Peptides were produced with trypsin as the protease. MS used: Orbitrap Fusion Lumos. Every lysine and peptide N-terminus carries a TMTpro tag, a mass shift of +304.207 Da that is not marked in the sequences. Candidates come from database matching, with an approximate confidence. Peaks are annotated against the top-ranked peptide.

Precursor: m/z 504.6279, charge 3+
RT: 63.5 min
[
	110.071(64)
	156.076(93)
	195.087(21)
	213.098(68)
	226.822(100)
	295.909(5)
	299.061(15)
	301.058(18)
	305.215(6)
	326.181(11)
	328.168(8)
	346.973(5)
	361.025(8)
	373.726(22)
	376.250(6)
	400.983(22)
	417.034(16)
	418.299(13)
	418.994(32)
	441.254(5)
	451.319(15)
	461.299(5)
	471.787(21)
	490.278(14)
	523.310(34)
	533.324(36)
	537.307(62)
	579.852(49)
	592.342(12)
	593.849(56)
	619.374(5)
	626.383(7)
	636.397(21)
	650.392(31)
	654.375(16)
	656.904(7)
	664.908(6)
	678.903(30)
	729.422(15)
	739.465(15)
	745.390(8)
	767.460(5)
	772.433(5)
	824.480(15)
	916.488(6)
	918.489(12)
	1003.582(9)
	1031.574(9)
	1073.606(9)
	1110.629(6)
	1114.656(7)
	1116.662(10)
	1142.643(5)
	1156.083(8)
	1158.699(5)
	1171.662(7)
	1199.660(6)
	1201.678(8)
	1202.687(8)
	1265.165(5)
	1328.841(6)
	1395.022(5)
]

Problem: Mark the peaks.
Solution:
- Imm-H, 110.071
- y1+, 156.076
- y2-H2O+, 195.087
- y2+, 213.098
- whole tag, 305.215
- y3+, 326.181
- int PVM, 328.168
- b4++, 373.726
- b1+, 418.299
- int PVMI, 441.254
- b6++, 471.787
- y9++, 490.278
- b2+, 533.324
- b7++, 537.307
- b8++, 593.849
- b9++, 650.392
- b10++, 678.903
- b4-NH3+, 729.422
- b7+, 1073.606

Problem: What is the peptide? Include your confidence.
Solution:
1. LDGRPVMIIGH (confidence 0.99)

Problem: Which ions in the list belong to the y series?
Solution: y1, y2, y3 and y9.